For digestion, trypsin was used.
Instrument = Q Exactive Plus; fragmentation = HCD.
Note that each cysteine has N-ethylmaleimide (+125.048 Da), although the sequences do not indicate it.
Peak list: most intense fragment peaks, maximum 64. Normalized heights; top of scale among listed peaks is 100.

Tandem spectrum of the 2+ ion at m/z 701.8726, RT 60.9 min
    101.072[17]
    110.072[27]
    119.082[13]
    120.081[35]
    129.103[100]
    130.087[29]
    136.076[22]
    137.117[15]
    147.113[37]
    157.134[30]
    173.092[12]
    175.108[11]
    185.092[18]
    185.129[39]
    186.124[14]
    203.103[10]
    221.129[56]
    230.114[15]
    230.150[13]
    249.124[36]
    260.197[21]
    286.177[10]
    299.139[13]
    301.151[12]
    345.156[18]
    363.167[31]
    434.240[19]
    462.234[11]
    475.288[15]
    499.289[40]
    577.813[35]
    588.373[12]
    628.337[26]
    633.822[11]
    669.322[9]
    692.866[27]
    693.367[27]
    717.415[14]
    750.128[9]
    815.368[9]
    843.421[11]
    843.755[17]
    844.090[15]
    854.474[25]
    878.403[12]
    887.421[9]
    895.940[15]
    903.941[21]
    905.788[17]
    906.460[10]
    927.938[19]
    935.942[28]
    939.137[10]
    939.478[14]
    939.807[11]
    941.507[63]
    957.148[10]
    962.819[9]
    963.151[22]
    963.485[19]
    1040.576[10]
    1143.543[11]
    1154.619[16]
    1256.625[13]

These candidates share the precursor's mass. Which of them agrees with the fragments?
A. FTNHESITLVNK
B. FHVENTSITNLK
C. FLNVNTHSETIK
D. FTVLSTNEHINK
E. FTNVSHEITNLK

Pick E, FTNVSHEITNLK. Number of matched b and y ions: 8 for A, 8 for B, 5 for C, 6 for D and 17 for E.

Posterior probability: 0.99
Peak annotations:
- 147.113: y1
- 260.197: y2
- 475.288: y4
- 588.373: y5
- 717.415: y6
- 854.474: y7
- 941.507: y8
- 1040.576: y9
- 1154.619: y10
- 577.813: y10^2+
- 628.337: y11^2+
- 249.124: b2
- 363.167: b3
- 462.234: b4
- 815.368: b7
- 1143.543: b10
- 1256.625: b11
- 129.103: y1-18
- 130.087: y1-17
- 345.156: b3-18
- 221.129: a2
- 434.240: a4
- 692.866: precursor-18^2+
- 301.151: int(NVS)
- 110.072: imm(H)
- 120.081: imm(F)
- 693.367: precursor-18^2+ iso1